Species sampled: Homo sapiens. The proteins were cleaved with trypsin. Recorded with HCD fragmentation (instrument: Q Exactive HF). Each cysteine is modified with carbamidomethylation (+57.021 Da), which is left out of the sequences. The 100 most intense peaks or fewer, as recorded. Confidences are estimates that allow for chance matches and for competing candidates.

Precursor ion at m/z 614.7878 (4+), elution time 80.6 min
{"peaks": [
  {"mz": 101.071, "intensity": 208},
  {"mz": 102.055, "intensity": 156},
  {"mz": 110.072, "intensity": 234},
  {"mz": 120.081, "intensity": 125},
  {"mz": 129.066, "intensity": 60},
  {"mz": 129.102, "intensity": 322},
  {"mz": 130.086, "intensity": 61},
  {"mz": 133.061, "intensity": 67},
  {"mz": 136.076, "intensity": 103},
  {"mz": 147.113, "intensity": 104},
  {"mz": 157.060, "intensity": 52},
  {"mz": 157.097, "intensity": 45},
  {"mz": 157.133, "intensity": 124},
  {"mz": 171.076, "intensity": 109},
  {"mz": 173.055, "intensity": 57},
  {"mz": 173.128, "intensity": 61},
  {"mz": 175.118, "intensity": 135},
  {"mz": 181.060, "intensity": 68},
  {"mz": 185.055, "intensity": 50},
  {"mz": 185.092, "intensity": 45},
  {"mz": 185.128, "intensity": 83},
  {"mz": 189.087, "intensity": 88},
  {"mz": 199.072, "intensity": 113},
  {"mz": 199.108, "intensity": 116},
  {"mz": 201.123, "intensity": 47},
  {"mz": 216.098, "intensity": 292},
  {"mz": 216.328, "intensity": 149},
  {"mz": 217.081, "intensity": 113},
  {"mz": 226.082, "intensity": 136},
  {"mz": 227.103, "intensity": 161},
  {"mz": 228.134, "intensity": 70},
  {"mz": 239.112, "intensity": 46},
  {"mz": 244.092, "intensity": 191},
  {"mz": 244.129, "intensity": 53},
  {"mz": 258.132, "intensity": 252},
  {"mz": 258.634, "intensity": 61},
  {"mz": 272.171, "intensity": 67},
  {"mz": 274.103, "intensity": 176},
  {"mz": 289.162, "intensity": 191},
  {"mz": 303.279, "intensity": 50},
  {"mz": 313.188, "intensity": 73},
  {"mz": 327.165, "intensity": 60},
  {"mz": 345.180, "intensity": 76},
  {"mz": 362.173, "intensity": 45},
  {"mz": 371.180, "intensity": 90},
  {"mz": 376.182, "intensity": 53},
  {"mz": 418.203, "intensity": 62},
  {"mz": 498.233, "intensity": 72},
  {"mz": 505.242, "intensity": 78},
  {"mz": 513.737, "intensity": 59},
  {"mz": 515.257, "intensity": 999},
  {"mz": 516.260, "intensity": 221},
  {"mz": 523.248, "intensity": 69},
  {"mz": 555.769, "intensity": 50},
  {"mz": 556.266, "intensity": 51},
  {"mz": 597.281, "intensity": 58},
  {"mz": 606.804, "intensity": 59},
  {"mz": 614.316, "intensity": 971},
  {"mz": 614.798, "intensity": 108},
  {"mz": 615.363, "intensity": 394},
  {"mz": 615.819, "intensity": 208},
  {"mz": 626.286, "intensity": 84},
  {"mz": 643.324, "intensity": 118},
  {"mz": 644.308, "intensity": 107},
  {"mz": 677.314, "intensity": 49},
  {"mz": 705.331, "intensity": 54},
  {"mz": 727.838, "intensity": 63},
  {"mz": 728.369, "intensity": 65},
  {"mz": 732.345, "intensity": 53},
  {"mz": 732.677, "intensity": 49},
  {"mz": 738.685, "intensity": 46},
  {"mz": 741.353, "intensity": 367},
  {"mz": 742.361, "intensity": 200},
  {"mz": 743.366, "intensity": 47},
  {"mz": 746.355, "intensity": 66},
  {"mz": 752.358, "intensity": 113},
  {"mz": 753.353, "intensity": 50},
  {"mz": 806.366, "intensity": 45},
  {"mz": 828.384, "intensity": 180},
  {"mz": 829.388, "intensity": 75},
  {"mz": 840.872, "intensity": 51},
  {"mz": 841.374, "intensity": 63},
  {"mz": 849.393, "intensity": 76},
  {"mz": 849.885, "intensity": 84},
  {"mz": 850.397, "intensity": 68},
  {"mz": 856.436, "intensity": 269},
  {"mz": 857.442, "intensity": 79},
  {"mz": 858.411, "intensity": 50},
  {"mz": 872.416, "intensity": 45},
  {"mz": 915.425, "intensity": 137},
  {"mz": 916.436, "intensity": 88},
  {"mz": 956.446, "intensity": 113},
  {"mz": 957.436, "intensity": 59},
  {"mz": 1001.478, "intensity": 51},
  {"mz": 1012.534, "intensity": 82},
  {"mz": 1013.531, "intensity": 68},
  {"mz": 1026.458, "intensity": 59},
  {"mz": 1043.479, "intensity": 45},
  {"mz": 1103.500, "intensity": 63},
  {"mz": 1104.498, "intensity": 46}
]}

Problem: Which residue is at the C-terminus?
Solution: R = arginine.

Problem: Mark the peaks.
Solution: 175.118 -> y1 +R; 289.162 -> y2 +N; 418.203 -> y3 +E; 515.257 -> y4 +P; 258.132 -> y4 2+; 644.308 -> y5 +E; 741.353 -> y6 +P; 371.180 -> y6 2+; 828.384 -> y7 +S; 956.446 -> y8 +Q; 1103.500 -> y9 +F; 858.411 -> y14 2+; 244.092 -> b2 +NE; 677.314 -> b12 2+; 498.233 -> y4-NH3; 626.286 -> y5-H2O; 362.173 -> y6-H2O 2+; 226.082 -> b2-H2O; 806.366 -> b14-NH3 2+; 849.393 -> b15-H2O 2+; 216.098 -> a2; 157.097 -> internal-SP-CO; 171.076 -> internal-TS-H2O; 185.092 -> internal-SP; 189.087 -> internal-TS; 199.108 -> internal-PE-CO; 227.103 -> internal-PE; 239.112 -> internal-TH; 101.071 -> imm Q; 102.055 -> imm E; 110.072 -> imm H; 120.081 -> imm F; 258.634 -> y4 2+ isotope; 516.260 -> y4 isotope; 742.361 -> y6 isotope; 743.366 -> y6 2nd isotope; 829.388 -> y7 isotope; 1104.498 -> y9 isotope

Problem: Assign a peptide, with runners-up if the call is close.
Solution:
  NETSATHQFVHTFQSPEPENR (99%)